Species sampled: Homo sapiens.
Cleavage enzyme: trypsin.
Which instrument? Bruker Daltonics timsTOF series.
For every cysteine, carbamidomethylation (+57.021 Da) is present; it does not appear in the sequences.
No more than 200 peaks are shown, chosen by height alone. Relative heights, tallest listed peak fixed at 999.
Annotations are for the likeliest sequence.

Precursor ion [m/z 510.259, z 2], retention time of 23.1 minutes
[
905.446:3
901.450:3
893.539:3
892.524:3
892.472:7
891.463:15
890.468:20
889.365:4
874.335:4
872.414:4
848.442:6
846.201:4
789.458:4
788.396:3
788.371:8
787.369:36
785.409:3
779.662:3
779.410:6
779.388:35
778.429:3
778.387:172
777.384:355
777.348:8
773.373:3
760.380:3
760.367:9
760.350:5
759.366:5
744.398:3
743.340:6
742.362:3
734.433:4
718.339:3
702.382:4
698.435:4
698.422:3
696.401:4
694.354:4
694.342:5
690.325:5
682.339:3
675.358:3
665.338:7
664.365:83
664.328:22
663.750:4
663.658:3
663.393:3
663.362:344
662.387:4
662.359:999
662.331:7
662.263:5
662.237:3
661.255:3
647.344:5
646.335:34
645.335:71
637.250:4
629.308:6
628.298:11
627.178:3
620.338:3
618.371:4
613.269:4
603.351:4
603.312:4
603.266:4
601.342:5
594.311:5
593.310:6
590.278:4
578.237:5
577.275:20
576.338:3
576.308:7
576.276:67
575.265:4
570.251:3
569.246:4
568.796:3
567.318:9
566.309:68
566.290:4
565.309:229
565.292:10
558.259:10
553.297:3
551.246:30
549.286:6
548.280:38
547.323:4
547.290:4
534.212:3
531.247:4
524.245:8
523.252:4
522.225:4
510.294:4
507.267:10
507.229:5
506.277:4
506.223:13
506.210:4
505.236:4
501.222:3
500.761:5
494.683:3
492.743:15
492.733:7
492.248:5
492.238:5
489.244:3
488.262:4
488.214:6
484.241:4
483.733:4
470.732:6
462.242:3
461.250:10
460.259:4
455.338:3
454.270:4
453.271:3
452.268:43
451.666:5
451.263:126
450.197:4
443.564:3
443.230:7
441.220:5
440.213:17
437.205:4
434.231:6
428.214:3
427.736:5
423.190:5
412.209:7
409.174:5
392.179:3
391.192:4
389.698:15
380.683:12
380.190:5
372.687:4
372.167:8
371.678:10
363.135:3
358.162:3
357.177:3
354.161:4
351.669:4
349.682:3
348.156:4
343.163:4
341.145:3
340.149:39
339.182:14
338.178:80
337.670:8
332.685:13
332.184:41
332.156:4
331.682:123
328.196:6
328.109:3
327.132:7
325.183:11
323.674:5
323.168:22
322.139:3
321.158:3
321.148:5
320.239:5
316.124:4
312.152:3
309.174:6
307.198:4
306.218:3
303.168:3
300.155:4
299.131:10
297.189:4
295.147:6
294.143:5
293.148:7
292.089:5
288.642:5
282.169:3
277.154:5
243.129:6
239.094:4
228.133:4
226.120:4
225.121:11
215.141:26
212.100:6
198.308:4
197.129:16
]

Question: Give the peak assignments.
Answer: 662.359 is y5; 777.384 is y6; 663.362 is y5 iso1; 565.309 is y4; 778.387 is y6 iso1; 451.263 is y3; 331.682 is y5++; 338.178 is y2; 645.335 is y5-NH3; 566.309 is y4 iso1; 452.268 is y3 iso1; 332.184 is y5++ iso1; 340.149 is b3-H2O; 548.280 is y4-NH3; 779.388 is y6 iso2; 646.335 is y5-NH3 iso1; 551.246 is b5-H2O; 215.141 is a2; 323.168 is y5-NH3++; 664.328 is b6-H2O; 890.468 is y7; 440.213 is internal LDPN; 339.182 is y2 iso1; 332.685 is y5++ iso2; 380.683 is y6-NH3++; 225.121 is b2-H2O; 325.183 is internal PNL; 567.318 is y4 iso2; 665.338 is b6-H2O iso1; 243.129 is b2; 549.286 is y4-NH3 iso1; 212.100 is internal PN; 380.190 is y6-H2O++; 277.154 is internal LY; 441.220 is internal LDPN iso1; 647.344 is y5-NH3 iso2; 437.205 is b4-H2O; 228.133 is internal NL; 391.192 is internal NLY; 682.339 is b6; 321.158 is y2-NH3; 453.271 is y3 iso2; 358.162 is b3

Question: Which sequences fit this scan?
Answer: ELDPNLYR (0.99)

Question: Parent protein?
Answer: Myosin-10 (MYH10, P35580), residues 755 to 762; the same sequence is also encoded elsewhere (other genes: 2).

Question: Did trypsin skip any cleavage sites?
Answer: No missed cleavages.

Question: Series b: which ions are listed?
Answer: b2, b3 and b6.